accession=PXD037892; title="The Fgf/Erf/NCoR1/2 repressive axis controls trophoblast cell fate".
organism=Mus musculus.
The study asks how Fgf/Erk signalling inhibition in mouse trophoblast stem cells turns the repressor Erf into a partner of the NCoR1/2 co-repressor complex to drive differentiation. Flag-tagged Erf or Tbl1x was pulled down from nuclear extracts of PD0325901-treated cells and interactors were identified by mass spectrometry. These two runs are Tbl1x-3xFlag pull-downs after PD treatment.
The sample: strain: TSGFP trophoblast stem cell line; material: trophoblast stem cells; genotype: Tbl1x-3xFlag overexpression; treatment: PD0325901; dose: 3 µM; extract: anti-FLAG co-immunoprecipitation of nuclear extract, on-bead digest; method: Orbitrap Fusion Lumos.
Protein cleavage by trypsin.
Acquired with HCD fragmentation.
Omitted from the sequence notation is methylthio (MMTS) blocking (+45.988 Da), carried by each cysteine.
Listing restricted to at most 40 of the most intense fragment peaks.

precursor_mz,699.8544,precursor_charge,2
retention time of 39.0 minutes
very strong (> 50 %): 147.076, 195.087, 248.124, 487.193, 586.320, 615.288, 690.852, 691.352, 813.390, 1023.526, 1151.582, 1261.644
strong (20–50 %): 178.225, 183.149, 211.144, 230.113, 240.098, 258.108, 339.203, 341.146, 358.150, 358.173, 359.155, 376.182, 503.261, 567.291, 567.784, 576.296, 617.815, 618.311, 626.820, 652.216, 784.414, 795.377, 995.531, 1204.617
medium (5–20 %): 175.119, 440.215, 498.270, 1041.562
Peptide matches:
* HGYEKPTPIQTQ (high)
PTMs: none; Chemical formula: C62H95N17O20; Monoisotopic mass: 1397.6939 Da; Precursor error: +0.2 ppm; Bonds covered: 9 of 11; Protein's organism: Mus musculus; Observed mass: 1397.694 Da; Cleavage: one end was not made by the enzyme
What each peak is:
y1 147.08
y2 248.12
y3 376.18
y5 586.32
y7 784.41
y9 1041.56
y10 1204.62
y11 1261.64
b2 195.09
b3 358.15
b4 487.19
b5 615.29
b7 813.39
b9 1023.53
b10 1151.58
b10++ 576.30
b11++ 626.82
y2-H2O 230.11
y3-H2O 358.17
y3-NH3 359.16
b7-H2O 795.38
b9-H2O++ 503.26
b10-H2O++ 567.29
b10-NH3++ 567.78
b11-H2O++ 617.82
b11-NH3++ 618.31
a9 995.53
precursor-H2O++ 690.85
internal-PI-CO 183.15
internal-PI 211.14
internal-PIQ 339.20
precursor-H2O++ isotope 691.35